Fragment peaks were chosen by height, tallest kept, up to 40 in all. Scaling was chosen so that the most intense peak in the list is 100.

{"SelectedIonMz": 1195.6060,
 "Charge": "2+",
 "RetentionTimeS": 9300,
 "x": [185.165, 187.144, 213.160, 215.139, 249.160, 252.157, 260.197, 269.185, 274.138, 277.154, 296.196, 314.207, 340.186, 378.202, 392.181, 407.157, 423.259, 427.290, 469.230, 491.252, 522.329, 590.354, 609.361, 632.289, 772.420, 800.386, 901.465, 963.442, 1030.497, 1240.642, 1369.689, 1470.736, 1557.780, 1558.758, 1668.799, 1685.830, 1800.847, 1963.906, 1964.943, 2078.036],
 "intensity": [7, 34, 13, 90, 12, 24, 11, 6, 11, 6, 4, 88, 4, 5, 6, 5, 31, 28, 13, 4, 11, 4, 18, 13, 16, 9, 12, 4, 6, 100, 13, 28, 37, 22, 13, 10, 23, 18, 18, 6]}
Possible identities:
- TLVLYDQSTEPLEEYSVYLK: firm
Modifications: none; Elemental formula: C110H168N22O37; Theoretical neutral mass: 2389.1941 Da; Precursor error: +1.4 ppm; Backbone bonds with an ion: 16 of 19; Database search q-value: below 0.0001; Measured neutral mass: 2389.197 Da; Residues whose order the peaks leave open: T1-L2, P11-L12, L19-K20
Ion assignments: 185.165 int. LV-CO, 187.144 a2+, 213.160 int. LV, 215.139 b2+, 249.160 int. LY-CO, 260.197 y2+, 277.154 int. LY, 296.196 b3-H2O+, 314.207 b3+, 340.186 int. EPL, 392.181 int. LYD, 407.157 int. YDQ, 423.259 y3+, 427.290 b4+, 469.230 int. EPLE, 491.252 int. VLYD, 522.329 y4+, 590.354 b5+, 609.361 y5+, 632.289 int. PLEEY, 772.420 y6+, 901.465 y7+, 1030.497 y8+, 1240.642 y10+, 1369.689 y11+, 1470.736 y12+, 1557.780 y13+, 1668.799 y14-NH3+, 1685.830 y14+, 1800.847 y15+, 1963.906 y16+

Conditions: The origin of the sample is Saccharomyces cerevisiae. Recorded for this sample: material: whole cell lysate, affinity pulldown eluate; medium: YPD; time: mid-exponential phase. The protease here was trypsin. MS used: Q Exactive.